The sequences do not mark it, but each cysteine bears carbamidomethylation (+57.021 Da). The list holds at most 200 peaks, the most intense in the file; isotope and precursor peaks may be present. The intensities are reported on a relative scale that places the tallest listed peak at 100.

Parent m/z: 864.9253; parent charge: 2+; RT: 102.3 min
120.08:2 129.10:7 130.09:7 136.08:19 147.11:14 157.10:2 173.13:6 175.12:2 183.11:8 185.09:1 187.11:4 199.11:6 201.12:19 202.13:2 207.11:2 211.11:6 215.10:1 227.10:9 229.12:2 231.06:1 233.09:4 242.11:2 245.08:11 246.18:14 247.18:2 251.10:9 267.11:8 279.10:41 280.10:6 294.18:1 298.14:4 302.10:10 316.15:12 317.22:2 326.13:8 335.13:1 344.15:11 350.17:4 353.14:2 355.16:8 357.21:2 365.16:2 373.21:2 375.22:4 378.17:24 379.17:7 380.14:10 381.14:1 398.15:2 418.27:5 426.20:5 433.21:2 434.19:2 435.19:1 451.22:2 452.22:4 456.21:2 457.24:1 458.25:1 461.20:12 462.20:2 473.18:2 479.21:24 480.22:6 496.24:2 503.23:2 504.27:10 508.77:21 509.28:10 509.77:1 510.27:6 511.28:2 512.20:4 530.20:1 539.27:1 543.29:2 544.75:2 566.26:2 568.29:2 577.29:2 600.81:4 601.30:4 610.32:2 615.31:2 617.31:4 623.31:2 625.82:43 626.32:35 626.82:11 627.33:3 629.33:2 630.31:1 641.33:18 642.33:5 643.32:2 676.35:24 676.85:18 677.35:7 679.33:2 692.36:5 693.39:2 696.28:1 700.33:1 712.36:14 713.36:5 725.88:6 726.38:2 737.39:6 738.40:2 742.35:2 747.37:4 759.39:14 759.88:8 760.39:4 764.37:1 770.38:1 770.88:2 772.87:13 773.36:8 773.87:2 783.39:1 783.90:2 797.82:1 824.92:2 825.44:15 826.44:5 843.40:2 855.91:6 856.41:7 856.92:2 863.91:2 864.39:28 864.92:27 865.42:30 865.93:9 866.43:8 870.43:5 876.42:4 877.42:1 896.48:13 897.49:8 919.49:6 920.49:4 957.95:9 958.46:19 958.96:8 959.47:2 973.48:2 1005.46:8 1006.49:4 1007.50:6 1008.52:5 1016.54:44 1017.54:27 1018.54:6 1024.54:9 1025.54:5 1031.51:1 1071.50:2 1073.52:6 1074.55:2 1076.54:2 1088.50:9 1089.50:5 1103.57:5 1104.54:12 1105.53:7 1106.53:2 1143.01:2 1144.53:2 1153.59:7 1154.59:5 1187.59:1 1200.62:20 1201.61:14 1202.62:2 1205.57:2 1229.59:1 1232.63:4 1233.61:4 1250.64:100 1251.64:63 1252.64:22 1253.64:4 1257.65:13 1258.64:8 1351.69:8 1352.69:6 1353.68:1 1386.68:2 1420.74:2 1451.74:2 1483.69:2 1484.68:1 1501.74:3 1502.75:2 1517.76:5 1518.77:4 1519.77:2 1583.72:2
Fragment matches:
* 147.11 = y1 +K
* 246.18 = y2 +V
* 375.22 = y3 +E
* 504.27 = y4 +E
* 641.33 = y5 +H
* 712.36 = y6 +A
* 825.44 = y7 +L
* 896.48 = y8 +A
* 1024.54 = y9 +Q
* 1153.59 = y10 +E
* 577.29 = y10(2+)
* 1250.64 = y11 +P
* 625.82 = y11(2+)
* 1351.69 = y12 +T
* 676.35 = y12(2+)
* 725.88 = y13(2+) +V
* 783.39 = y14(2+) +D
* 279.10 = b2 +YD
* 378.17 = b3 +V
* 479.21 = b4 +T
* 129.10 = y1-18
* 130.09 = y1-17
* 357.21 = y3-18
* 623.31 = y5-18
* 568.29 = y10-18(2+)
* 1232.63 = y11-18
* 1233.61 = y11-17
* 617.31 = y11-17(2+)
* 461.20 = b4-18
* 1071.50 = b10-17
* 251.10 = a2
* 350.17 = a3
* 451.22 = a4
* 855.91 = parent-18(2+)
* 856.41 = parent-17(2+)
* 864.92 = parent(2+)
* 173.13 = int. VT-28
* 183.11 = int. VT-18
* 187.11 = int. DV-28
* 199.11 = int. TP
* 201.12 = int. VT
* 211.11 = int. EV-18
* 215.10 = int. DV
* 227.10 = int. PE
* 229.12 = int. EV
* 267.11 = int. HE
* 298.14 = int. DVT-18
* 316.15 = int. DVT
* 355.16 = int. PEQ
* 426.20 = int. PEQA
* 456.21 = int. TPEQ
* 610.32 = int. PEQALA
* 136.08 = immonium Y
* 202.13 = int. VT 13C
* 247.18 = y2 13C
* 280.10 = b2 13C
* 379.17 = b3 13C
* 462.20 = b4-18 13C
* 480.22 = b4 13C
* 626.32 = y11(2+) 13C
* 626.82 = y11(2+) 13C2
* 642.33 = y5 13C
* 676.85 = y12(2+) 13C
* 677.35 = y12(2+) 13C2
* 713.36 = y6 13C
* 726.38 = y13(2+) 13C
* 783.90 = y14(2+) 13C
* 826.44 = y7 13C
* 856.92 = parent-17(2+) 13C
* 865.42 = parent(2+) 13C
* 897.49 = y8 13C
* 1025.54 = y9 13C
* 1154.59 = y10 13C
* 1251.64 = y11 13C
* 1252.64 = y11 13C2
* 1253.64 = y11 13C3
* 1352.69 = y12 13C
Putative peptide: YDVTPEQALAHEEVK, 0.99
Share of listed intensity explained: 59%; Backbone bonds with an ion: 14 of 14; Protein's organism: Homo sapiens

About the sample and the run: The sample is from Homo sapiens. Sample details: material: peripheral blood mononuclear cell nuclear extract; treatment: none (nuclear proteome); extract: nuclear extract, FASP digest; method: label-free, SAX fractionation; fraction: SAX pH 6. Fragmentation by HCD.